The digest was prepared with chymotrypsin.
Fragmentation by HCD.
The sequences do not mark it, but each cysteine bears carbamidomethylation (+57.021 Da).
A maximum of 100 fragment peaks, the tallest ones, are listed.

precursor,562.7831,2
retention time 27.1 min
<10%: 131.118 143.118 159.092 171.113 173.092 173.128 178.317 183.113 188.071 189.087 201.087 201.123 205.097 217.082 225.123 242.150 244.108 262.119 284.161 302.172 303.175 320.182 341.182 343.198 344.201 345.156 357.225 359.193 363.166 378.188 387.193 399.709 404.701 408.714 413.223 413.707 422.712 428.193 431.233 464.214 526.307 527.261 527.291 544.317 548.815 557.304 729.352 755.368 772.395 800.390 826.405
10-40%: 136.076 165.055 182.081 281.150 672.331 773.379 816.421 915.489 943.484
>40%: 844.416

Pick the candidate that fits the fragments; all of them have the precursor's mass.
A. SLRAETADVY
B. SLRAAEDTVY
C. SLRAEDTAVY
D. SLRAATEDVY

Answer C: SLRAEDTAVY. Matches (b and y ions) = 8 for A, 7 for B, 11 for C and 7 for D.

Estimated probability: 99%
Peaks accounted for: 844.42 b8 | 182.08 y1 | 943.48 b9 | 915.49 a9 | 816.42 a8 | 773.38 b7 | 672.33 b6 | 136.08 immonium Y | 281.15 y2 | 755.37 b7-H2O | 826.41 b8-H2O | 378.19 b7-H2O++ | 189.09 int. DT-CO | 413.71 b8-H2O++ | 557.30 b5 | 422.71 b8++ | 387.19 b7++ | 201.12 b2 | 357.23 b3 | 173.13 a2 | 173.09 int. TA | 183.11 b2-H2O | 143.12 int. AV-CO | 201.09 int. AE | 171.11 int. AV | 217.08 int. DT